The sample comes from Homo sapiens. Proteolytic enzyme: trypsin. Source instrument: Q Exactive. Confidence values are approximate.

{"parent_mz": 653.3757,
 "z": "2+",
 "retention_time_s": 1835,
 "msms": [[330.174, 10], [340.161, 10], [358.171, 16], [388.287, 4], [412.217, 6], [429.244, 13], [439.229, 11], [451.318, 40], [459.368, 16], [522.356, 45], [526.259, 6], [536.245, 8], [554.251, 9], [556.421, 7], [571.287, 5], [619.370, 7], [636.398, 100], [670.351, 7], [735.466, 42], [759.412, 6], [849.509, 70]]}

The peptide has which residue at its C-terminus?
K (lysine).

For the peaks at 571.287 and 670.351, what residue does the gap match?
The residue mass of valine (V) is 99.068, which matches the gap of 99.064.

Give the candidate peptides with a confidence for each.
VGGSGVNVNAK[TMTpro]
Probability: 99%
Lower-ranked matches: none

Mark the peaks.
330.174 -> a(5), 340.161 -> b(5)-H2O, 358.171 -> b(5), 439.229 -> b(6)-H2O, 451.318 -> y(1), 522.356 -> y(2), 554.251 -> b(7)-NH3, 571.287 -> b(7), 619.370 -> y(3)-NH3, 636.398 -> y(3), 670.351 -> b(8), 735.466 -> y(4), 849.509 -> y(5)

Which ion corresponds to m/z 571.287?
The ion b(7) gives the peak at m/z 571.287; it corresponds to the first 7 residues (VGGSGVN), charge 1+.